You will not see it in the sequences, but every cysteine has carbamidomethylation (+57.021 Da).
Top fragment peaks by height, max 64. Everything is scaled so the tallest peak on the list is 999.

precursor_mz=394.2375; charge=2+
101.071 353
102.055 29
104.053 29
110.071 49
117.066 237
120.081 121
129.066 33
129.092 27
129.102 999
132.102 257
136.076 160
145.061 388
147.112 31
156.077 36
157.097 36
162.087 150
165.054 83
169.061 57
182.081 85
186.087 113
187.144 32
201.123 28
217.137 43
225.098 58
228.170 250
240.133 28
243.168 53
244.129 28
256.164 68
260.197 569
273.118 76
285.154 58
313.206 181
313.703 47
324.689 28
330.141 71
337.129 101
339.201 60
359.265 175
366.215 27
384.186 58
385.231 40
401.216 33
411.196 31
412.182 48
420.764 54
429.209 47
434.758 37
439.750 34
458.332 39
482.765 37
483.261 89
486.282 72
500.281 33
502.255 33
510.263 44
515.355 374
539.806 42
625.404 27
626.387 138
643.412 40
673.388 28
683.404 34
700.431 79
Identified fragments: 132.102: y1 +L, 260.197: y2 +K, 359.265: y3 +V, 458.332: y4 +V, 515.355: y5 +G, 643.412: y6 +Q, 700.431: y7 +G, 145.061: b2 +SG, 273.118: b3 +Q, 330.141: b4 +G, 429.209: b5 +V, 243.168: y2-NH3, 626.387: y6-NH3, 683.404: y7-NH3, 411.196: b5-H2O, 412.182: b5-NH3, 510.263: b6-H2O, 117.066: a2, 401.216: a5, 385.231: prec-H2O 2+, 129.102: int GV-CO, 157.097: int GV, 186.087: int GQ, 228.170: int VK, 256.164: int GVV, 285.154: int QGV, 101.071: imm Q
Leading candidate: SGQGVVKL
Estimated probability: 99%
Modified residues: none; Calculated monoisotopic mass: 786.4600 Da; Mass error: +0.6 ppm; Share of listed intensity explained: 69%; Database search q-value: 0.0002; Protein match: WD repeat-containing protein 1 (WDR1, O75083); Protein's organism: Homo sapiens; Precursor neutral mass: 786.460 Da; Stretches of unproven order: none

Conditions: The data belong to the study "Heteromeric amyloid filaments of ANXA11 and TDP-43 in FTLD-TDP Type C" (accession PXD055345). Material from Homo sapiens was analysed. Sample conditions: material: prefrontal cortex, sarkosyl-insoluble filament extract; clinical group: FTLD-TDP type C; extract: sarkosyl-insoluble, chymotrypsin digest; fraction: 1. The sample was digested using chymotrypsin. Fragmentation: HCD; instrument: Q Exactive Plus.